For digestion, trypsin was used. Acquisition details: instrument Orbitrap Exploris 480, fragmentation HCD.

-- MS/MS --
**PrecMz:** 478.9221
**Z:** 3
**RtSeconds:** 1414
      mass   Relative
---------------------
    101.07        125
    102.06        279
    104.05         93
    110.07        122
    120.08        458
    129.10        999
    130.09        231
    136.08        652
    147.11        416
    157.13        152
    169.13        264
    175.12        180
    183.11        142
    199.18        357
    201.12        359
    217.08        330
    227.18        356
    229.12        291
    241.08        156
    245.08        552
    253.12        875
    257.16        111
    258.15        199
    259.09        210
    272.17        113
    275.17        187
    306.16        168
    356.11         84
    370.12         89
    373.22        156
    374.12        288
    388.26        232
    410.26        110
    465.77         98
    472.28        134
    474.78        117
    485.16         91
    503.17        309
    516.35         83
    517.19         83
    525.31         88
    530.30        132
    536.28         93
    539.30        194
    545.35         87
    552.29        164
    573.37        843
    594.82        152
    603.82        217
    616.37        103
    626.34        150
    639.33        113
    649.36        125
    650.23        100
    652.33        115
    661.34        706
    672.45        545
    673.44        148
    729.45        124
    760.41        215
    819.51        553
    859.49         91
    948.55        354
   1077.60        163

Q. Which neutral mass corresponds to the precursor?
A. Taking the proton mass 1.00728 off the m/z and then multiplying by 3 gives 1433.744 Da.

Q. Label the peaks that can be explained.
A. {"147.11": "y1", "275.17": "y2", "388.26": "y3", "516.35": "y4", "573.37": "y5", "672.45": "y6", "819.51": "y7", "410.26": "y7(2+)", "948.55": "y8", "474.78": "y8(2+)", "1077.60": "y9", "539.30": "y9(2+)", "603.82": "y10(2+)", "661.34": "y11(2+)", "229.12": "b2", "129.10": "y1-H2O", "130.09": "y1-NH3", "257.16": "y2-H2O", "258.15": "y2-NH3", "465.77": "y8-H2O(2+)", "530.30": "y9-H2O(2+)", "594.82": "y10-H2O(2+)", "652.33": "y11-H2O(2+)", "201.12": "a2", "217.08": "int. DE-CO", "241.08": "int. EE-H2O", "245.08": "int. DE", "259.09": "int. EE", "356.11": "int. DEE-H2O", "374.12": "int. DEE", "503.17": "int. DEEE", "101.07": "Q immonium", "102.06": "E immonium", "120.08": "F immonium"}

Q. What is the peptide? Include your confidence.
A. IDEEEFVGKIQK (0.99)

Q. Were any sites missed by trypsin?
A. 1 left uncut: after K9.

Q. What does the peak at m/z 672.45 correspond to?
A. m/z 672.45 = y6; the last 6 residues (VGKIQK), charge 1+.